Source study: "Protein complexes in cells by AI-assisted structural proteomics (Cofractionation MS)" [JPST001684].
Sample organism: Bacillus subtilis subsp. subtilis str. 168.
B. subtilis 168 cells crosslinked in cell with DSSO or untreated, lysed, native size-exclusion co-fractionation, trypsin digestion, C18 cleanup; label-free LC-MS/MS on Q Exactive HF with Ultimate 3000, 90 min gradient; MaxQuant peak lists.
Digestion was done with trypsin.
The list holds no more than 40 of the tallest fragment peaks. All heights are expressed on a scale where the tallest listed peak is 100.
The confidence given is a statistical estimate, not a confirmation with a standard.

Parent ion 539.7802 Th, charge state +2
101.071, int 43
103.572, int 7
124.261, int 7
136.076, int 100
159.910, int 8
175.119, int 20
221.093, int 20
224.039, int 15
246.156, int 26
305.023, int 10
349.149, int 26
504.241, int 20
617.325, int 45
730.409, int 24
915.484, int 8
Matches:
#1 YGQLLEEAR	99%
Molecular formula: C47H75N13O16
Explained intensity: 87%
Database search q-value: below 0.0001
Species: Bacillus subtilis
Precursor neutral mass: 1077.546 Da
Order taken from the database: none
Assignments: 101.071 Imm-Q; 136.076 Imm-Y; 175.119 y1; 221.093 b2; 246.156 y2; 349.149 b3; 504.241 y4; 617.325 y5; 730.409 y6; 915.484 y8